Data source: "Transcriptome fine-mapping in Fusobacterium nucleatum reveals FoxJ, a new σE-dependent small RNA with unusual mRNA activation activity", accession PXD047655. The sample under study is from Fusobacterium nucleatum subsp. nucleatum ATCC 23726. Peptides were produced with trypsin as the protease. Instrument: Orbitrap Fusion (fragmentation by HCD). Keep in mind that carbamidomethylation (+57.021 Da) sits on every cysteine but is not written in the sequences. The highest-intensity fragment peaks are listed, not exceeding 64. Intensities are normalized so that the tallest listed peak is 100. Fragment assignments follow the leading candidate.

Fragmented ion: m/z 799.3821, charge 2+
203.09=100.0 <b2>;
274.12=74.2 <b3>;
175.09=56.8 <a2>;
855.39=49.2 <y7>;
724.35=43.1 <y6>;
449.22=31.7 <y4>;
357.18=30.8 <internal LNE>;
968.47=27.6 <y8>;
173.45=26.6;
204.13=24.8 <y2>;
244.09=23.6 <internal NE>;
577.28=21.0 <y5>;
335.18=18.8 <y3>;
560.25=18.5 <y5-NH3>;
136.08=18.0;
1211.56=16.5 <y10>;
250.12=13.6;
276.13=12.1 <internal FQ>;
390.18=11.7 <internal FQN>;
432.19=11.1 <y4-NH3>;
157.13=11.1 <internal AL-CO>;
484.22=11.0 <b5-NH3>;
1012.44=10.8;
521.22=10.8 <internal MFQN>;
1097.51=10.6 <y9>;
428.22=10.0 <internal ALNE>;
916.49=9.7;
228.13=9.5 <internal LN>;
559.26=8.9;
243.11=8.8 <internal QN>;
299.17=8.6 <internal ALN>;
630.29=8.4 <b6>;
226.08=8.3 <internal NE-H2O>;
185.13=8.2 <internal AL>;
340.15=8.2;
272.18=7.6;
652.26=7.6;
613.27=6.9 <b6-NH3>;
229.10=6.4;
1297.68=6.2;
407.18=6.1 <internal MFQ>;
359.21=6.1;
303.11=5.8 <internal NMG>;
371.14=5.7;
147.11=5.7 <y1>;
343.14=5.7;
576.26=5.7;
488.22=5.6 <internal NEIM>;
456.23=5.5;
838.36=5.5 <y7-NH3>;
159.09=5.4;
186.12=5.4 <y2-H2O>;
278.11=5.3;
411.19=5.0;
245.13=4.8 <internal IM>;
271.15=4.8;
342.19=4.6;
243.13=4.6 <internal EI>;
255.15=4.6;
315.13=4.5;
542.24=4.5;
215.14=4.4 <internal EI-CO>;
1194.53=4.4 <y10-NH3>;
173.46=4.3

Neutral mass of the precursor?
The m/z less the proton mass (1.00728), all multiplied by 2, is 1596.750 Da.

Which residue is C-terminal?
Lysine, K.

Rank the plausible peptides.
AMALNEIMFQNMGK (very strong)